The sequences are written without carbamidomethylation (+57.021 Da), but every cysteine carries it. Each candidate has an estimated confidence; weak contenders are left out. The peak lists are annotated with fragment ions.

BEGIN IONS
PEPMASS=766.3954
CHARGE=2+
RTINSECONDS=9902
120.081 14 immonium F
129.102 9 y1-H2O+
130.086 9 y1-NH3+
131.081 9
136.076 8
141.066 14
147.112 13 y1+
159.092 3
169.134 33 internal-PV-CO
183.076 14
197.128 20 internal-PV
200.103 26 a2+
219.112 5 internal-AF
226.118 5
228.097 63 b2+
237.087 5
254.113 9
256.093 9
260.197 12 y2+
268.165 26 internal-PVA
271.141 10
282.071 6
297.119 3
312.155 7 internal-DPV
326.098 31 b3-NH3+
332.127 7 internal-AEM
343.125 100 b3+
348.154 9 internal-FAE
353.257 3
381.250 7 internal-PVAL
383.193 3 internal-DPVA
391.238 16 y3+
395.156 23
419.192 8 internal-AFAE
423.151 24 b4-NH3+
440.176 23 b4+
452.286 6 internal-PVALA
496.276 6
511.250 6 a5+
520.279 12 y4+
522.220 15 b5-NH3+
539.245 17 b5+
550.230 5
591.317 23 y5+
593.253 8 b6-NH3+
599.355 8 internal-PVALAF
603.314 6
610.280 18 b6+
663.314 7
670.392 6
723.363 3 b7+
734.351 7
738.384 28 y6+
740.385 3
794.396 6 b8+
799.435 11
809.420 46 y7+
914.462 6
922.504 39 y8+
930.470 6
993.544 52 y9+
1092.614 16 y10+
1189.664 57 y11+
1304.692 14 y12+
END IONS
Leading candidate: [+26.0157]-SNDPVALAFAEMLK
Conf.: 0.70

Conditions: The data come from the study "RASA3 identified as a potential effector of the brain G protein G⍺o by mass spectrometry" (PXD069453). The specimen is from Mus musculus. Sample conditions: material: whole brain lysate immunoprecipitate; treatment: control IgG IP; extract: gel plug in-gel tryptic digest. Cleaved with trypsin. Acquisition instrument: Q Exactive Plus.